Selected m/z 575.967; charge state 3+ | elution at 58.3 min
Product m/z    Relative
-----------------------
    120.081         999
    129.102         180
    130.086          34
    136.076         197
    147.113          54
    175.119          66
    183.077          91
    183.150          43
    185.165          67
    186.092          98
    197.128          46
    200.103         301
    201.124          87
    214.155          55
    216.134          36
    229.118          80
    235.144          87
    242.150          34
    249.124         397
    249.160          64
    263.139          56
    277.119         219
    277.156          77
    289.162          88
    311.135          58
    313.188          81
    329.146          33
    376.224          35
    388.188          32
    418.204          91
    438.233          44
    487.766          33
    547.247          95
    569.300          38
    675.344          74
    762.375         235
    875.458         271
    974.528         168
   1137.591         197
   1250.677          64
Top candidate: FEAQIYVLSKEEGGR
Estimated confidence: near certain
Modifications: none; Cleavages seen: 11 of 14; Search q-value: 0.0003; Protein match: Elongation factor Tu (tuf, Q73PN3); Location: 306-320; Protein's organism: Treponema denticola; Neutral mass: 1724.879 Da
Annotation:
ion	m/z
y1+	175.119
y3+	289.162
y4+	418.204
y5+	547.247
y6+	675.344
y7+	762.375
y8+	875.458
y8++	438.233
y9+	974.528
y9++	487.766
y10+	1137.591
y10++	569.300
y11+	1250.677
b2+	277.119
a2+	249.124
AQ internal	200.103
LS internal	201.124
QI-CO internal	214.155
SK internal	216.134
YV-CO internal	235.144
QI internal	242.150
IY-CO internal	249.160
YV internal	263.139
IY internal	277.156
EAQ-H2O internal	311.135
AQI internal	313.188
EAQ internal	329.146
IYV internal	376.224
Imm-F	120.081
Imm-Y	136.076

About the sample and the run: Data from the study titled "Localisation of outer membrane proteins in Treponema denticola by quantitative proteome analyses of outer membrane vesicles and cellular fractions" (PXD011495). Sample source (organism): Treponema denticola ATCC 35405. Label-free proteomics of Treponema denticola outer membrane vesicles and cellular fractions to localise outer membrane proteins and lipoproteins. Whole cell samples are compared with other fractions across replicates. Sample details: strain: ATCC 35405. Enzymatic digestion was performed using trypsin. Fragmentation was carried out by HCD, with Q Exactive as the instrument.